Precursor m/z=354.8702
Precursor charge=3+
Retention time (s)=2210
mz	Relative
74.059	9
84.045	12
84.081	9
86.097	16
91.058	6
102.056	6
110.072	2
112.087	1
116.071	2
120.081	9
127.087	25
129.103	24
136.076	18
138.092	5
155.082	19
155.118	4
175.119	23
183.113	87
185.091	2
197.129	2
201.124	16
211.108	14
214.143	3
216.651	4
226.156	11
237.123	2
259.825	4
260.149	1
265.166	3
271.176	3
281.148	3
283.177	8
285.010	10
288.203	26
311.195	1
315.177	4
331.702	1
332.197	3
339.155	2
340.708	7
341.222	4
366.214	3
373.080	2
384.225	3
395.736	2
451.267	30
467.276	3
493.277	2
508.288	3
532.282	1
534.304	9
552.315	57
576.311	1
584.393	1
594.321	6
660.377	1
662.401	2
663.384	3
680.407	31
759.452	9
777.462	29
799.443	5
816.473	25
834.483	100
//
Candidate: EVGPKTYIR
Probability correct: 0.99
Lower-ranked matches: none found
Monoisotopic mass: 1061.5869 Da
Error: +1.7 ppm
Explained intensity: 73%
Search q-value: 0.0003
Protein: Major vault protein (MVP, Q14764)
Residues: 29-37
Species: Homo sapiens
Peak identities:
* 834.48 = y7
* 552.32 = y4
* 680.41 = y5
* 451.27 = y3
* 777.46 = y6
* 288.20 = y2
* 816.47 = y7-H2O
* 127.09 = int(GP-CO)
* 175.12 = y1
* 155.08 = int(GP)
* 136.08 = imm. Y
* 201.12 = a2
* 86.10 = imm. L/I
* 211.11 = b2-H2O
* 84.05 = imm. E-H2O
* 226.16 = int(PK)
* 74.06 = imm. T
* 534.30 = y4-H2O
* 759.45 = y6-H2O
* 84.08 = imm. K-NH3
* 283.18 = int(GPK)
* 340.71 = y5(2+)
* 102.06 = a1
* 594.32 = b6-H2O
* 259.83 = y6(3+)
* 271.18 = y2-NH3
* 467.28 = y8(2+)
* 384.23 = int(GPKT)
* 663.38 = y5-NH3
* 332.20 = y5-NH3(2+)
* 662.40 = y5-H2O
* 493.28 = b5-H2O
* 112.09 = imm. R-NH3
* 331.70 = y5-H2O(2+)

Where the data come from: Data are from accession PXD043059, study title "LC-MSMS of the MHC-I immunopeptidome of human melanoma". Sample species: Homo sapiens. Experimental condition: extract: MHC class I immunoprecipitated peptides. These peptides were analyzed without prior protease digestion. The measurements were made on orbitrap.